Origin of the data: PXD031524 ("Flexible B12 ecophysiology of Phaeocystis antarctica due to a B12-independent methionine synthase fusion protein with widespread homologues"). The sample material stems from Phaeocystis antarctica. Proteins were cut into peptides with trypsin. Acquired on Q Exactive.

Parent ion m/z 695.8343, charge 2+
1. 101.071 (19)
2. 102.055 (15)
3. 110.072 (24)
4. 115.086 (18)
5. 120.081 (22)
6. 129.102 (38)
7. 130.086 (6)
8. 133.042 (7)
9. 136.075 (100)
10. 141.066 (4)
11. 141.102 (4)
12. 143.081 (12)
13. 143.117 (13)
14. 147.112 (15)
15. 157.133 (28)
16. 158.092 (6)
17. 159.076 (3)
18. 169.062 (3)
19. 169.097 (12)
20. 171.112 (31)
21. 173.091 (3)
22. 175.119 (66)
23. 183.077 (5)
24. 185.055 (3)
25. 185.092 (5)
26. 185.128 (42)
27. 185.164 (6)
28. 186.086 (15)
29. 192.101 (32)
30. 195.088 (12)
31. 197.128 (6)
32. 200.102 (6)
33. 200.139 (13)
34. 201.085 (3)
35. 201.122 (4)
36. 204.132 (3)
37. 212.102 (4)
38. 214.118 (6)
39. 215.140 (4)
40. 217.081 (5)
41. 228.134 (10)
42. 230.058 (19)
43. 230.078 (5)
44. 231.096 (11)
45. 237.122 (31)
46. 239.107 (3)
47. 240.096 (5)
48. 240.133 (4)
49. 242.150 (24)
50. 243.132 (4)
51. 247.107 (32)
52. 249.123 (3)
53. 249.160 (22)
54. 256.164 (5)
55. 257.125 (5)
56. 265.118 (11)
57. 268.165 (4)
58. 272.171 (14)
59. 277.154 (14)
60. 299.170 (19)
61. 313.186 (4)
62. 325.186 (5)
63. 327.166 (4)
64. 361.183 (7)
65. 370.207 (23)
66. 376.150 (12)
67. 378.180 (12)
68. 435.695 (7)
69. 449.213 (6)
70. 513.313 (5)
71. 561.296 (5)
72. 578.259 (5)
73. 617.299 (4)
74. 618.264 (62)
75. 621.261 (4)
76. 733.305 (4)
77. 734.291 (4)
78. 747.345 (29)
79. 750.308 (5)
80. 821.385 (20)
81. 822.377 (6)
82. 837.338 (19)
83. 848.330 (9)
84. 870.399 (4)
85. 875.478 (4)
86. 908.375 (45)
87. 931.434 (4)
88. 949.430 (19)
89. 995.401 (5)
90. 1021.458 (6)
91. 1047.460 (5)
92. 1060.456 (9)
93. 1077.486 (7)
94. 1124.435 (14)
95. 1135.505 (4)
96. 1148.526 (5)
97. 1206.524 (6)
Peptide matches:
1) LAANSASDHVDYK 0.85
Formula: C59H91N17O22
Monoisotopic mass: 1389.6525 Da
Error: +1.1 ppm
Backbone bonds with an ion: 4 of 12
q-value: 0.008
Protein match: serine O-acetyltransferase (PANT1444_LOCUS5518, A0A7S0HF00)
Residues: 86-98
Organism: Phaeocystis antarctica
Measured neutral mass: 1389.654 Da
Order not fixed by the main ion series: L1-A2, S5-Y12
Peaks accounted for:
110.072,H immonium
129.102,y1-H2O
130.086,y1-NH3
136.075,Y immonium
147.112,y1
157.133,a2
185.128,b2
256.164,b3
257.125,internal-AAN
370.207,b4
949.430,b10-NH3
1021.458,y9
1135.505,y10
1206.524,y11